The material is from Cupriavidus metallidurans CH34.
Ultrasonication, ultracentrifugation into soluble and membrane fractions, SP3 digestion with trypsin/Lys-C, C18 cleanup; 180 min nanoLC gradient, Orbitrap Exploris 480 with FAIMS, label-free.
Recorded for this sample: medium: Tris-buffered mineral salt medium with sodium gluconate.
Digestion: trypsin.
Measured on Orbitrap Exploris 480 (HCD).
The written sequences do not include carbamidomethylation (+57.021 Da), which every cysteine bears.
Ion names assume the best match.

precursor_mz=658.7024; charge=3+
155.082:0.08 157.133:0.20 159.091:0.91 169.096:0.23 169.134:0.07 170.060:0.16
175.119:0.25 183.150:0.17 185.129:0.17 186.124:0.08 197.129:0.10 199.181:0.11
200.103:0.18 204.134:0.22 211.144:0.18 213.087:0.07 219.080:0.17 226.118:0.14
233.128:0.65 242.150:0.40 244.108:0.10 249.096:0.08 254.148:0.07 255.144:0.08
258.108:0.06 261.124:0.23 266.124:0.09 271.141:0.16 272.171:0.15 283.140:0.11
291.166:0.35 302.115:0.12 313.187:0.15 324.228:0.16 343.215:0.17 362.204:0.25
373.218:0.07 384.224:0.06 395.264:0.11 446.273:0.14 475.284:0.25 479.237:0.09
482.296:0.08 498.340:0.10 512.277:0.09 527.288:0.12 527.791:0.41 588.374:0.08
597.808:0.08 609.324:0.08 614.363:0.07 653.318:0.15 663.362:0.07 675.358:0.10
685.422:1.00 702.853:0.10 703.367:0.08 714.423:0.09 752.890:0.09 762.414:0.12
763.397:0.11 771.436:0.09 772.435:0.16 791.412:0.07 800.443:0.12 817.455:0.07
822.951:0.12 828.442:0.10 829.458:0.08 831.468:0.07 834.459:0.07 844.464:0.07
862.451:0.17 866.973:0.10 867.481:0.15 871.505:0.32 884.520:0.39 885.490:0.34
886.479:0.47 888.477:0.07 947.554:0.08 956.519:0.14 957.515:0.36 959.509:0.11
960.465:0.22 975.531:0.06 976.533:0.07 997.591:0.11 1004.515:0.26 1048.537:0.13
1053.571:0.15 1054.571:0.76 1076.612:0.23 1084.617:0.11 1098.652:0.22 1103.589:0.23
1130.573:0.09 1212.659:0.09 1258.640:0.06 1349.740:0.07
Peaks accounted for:
mz,ion
204.134,y2 +GK
291.166,y3 +S
362.204,y4 +A
475.284,y5 +L
588.374,y6 +L
685.422,y7 +P
343.215,y7^2+
871.505,y8 +W
1084.617,y10 +NV
1212.659,y11 +Q
1349.740,y12 +H
675.358,y12^2+
831.468,y15^2+ +QAL
866.973,y16^2+ +A
242.150,b3 +GAI
313.187,b4 +A
512.277,b6 +QA
762.414,b8 +LH
1004.515,b10 +QN
1103.589,b11 +V
186.124,y2-18
822.951,y15-17^2+
976.533,a10
271.141,int(AQA)
324.228,int(PLL)
384.224,int(AIAQ)
395.264,int(PLLA)
479.237,int(HQNV)
482.296,int(PLLAS)
159.091,imm. W
867.481,y16^2+ isotope
Assignment: GAIAQALHQNVWPLLASGK, probability 99%
PTMs: none; Calculated mass: 1973.0847 Da; Precursor error: +0.3 ppm; Explained intensity: 37%; Backbone bonds with an ion: 14 of 18; Source protein: Zinc-binding dehydrogenase superfamily (Quinone oxidoreductase, NADPH dependent) (Rmet_0924, Q1LPW6); Protein positions: 282-300; Observed mass: 1973.085 Da; Order not fixed by the main ion series: G1-I3, Q5-A6, G18-K19